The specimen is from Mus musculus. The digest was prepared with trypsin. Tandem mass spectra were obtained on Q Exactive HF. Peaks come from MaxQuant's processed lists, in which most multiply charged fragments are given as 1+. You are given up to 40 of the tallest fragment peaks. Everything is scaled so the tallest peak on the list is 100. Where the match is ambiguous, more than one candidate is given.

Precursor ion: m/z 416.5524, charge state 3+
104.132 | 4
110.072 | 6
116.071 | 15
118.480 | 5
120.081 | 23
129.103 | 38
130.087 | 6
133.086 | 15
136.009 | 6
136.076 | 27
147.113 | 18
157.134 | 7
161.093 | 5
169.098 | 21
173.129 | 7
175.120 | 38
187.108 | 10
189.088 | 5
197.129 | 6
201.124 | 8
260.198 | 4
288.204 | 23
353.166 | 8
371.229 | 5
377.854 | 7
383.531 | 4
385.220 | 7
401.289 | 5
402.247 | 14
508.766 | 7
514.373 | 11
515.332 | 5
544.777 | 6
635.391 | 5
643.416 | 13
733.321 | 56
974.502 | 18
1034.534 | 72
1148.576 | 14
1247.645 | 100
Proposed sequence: YYYDKNIIR
Est. probability: 0.95
Next best: none
PTMs: none
Elemental formula: C59H86N14O16
Stretches of unproven order: Y1-K5
Fragment matches: 175.120 = y(1), 288.204 = y(2), 401.289 = y(3), 515.332 = y(4), 733.321 = b(5), 1247.645 = p, 136.076 = imm Y